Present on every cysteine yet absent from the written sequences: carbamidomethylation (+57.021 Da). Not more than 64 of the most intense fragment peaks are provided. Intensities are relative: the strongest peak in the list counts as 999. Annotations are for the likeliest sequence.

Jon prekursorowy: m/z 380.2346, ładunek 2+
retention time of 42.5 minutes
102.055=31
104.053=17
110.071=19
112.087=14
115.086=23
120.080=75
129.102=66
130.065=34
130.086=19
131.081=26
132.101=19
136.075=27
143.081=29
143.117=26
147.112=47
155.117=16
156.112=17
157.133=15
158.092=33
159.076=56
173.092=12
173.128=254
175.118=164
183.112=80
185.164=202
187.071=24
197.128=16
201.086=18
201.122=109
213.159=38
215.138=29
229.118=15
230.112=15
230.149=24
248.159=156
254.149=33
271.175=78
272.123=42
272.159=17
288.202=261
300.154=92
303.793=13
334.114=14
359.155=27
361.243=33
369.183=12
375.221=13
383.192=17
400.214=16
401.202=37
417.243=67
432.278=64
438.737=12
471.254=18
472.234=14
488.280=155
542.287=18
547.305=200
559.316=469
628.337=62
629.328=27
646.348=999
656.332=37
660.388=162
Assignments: 147.112 (y1), 248.159 (y2), 361.243 (y3), 432.278 (y4), 547.305 (y5), 660.388 (y6), 213.159 (b2), 129.102 (y1-H2O), 130.086 (y1-NH3), 230.149 (y2-H2O), 185.164 (a2)
Peptide call: VLDALTK
Confidence: confident, 99%
Modifications: none
Elemental formula: C34H62N8O11
Theoretical neutral mass: 758.4538 Da
Intensity explained: 21%
Backbone bonds with an ion: 6 of 6
Precursor neutral mass: 758.455 Da

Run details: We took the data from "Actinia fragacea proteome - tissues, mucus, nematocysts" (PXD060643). The origin of the sample is Actinia fragacea. The sample: extract: SDT buffer protein extract, trypsin digest. The enzyme used for digestion was trypsin. The peptides were measured on Q Exactive HF.